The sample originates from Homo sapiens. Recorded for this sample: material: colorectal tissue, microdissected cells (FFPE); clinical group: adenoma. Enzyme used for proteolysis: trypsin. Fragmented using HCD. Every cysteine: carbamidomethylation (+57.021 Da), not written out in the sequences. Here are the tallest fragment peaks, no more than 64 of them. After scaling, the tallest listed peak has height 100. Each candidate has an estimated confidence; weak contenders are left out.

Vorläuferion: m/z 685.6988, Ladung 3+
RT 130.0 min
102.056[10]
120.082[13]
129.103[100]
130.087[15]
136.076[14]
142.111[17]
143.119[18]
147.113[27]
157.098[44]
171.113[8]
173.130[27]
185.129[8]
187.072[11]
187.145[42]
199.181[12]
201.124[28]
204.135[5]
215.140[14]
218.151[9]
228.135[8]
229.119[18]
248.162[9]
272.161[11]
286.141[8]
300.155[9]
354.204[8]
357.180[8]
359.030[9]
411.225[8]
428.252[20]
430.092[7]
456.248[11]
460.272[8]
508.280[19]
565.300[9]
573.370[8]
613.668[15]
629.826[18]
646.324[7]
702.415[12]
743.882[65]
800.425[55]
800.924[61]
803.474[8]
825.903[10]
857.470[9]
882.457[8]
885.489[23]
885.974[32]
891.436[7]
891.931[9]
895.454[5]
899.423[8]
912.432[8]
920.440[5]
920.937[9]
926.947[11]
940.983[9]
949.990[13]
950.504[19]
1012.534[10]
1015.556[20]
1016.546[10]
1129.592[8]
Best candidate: GVEGLIDIENPN(+0.98)RVAQTTK
Confidence in the match: 95%
Other possibilities: GVEGLIDIENPNRVAQ(+0.98)TTK, probability 5%
The fragments leave the site open.
Formula: C87H147N25O32; Precursor mass error: +4.9 ppm; Backbone bonds with an ion: 10 of 18; Residues the ladder does not order: G1-V2, G4-L5, D7-I8, P11-N12, R13-T17
Peak annotations (best match):
102.06 → Imm-E
129.10 → a2
130.09 → y1-17
143.12 → GL-28 internal
147.11 → y1
157.10 → b2
171.11 → GL internal
187.07 → EG internal
201.12 → VE-28 internal
229.12 → VE internal
248.16 → y2
286.14 → b3
300.16 → EGL internal
357.18 → IEN internal
428.25 → a5
456.25 → b5
508.28 → y9^2
565.30 → y10^2
629.83 → y11^2
743.88 → y13^2
800.43 → y14^2
800.92 → y14^2+i
803.47 → y7
895.45 → b17-18^2
940.98 → y17-18^2
949.99 → y17^2
1015.56 → y9
1129.59 → y10